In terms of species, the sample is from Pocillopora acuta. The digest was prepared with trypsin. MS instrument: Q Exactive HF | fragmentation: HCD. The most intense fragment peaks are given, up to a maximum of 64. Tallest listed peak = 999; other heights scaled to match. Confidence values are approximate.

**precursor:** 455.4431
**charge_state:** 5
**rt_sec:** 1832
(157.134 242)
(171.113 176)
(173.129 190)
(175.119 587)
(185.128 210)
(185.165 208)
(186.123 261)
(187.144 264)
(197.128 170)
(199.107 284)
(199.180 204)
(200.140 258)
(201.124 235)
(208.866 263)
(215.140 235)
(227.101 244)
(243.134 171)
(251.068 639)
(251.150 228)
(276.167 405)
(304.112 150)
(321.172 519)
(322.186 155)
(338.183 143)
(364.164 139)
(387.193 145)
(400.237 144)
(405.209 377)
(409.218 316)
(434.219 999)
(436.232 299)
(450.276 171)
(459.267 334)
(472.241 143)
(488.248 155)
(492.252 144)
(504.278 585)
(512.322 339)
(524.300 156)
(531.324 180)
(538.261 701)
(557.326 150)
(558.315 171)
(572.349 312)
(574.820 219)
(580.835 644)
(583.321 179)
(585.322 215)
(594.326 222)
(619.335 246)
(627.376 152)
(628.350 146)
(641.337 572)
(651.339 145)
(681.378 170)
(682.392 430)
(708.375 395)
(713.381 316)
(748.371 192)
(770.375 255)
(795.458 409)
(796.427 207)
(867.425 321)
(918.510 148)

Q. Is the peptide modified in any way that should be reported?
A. Yes. Modification(s): oxidation on M11.

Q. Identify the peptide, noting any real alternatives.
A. LALHILHTFNM(ox)VPEHVETR, 99%

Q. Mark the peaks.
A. a2 (157.134) | y1 (175.119) | b2 (185.128) | y2 (276.167) | y5++ (321.172) | int. ALH (322.186) | int. PEH (364.164) | y3 (405.209) | y7++ (434.219) | b8++ (450.276) | y4 (504.278) | y13+++ (538.261) | b10++ (580.835) | y5 (641.337) | y6 (770.375) | y7 (867.425)

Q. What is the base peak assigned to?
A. m/z 434.219 is identified as y7++, representing the last 7 residues (PEHVETR), charge 2+.

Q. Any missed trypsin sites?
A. No.

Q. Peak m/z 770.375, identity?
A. Assignment for m/z 770.375: y6, i.e. the last 6 residues (EHVETR), charge 1+.

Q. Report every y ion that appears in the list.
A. y1, y2, y3, y4, y5, y6, y7 and y13.